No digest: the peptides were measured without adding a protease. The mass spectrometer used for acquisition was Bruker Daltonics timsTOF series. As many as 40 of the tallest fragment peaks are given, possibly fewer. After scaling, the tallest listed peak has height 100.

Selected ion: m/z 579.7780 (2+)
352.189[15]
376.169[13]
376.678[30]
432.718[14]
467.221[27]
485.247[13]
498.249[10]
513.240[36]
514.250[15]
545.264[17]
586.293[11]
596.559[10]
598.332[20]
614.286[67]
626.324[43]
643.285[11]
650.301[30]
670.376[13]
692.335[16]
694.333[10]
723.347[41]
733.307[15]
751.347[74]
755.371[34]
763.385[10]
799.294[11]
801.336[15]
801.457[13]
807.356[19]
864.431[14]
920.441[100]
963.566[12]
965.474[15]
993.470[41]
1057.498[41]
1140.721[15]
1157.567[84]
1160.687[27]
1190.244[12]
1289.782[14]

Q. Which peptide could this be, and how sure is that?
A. THLDFHLEF, 0.99

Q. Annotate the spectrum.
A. y4 545.264; y5 692.335; y6 807.356; y7 920.441; y8 1057.498; b3 352.189; b4 467.221; b5 614.286; b6 751.347; b6^2 376.169; b7 864.431; b7^2 432.718; b8 993.470; a5 586.293; a6 723.347; a8 965.474; int HLDF 513.240; int HLDF 13C 514.250

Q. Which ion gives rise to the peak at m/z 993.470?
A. m/z 993.470 is b8: the first 8 residues (THLDFHLE), charge 1+.

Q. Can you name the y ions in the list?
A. y4, y5, y6, y7 and y8.

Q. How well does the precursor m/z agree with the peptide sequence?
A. Calculated m/z: 579.7826; error: -7.9 ppm.

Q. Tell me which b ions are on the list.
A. b3, b4, b5, b6, b7 and b8.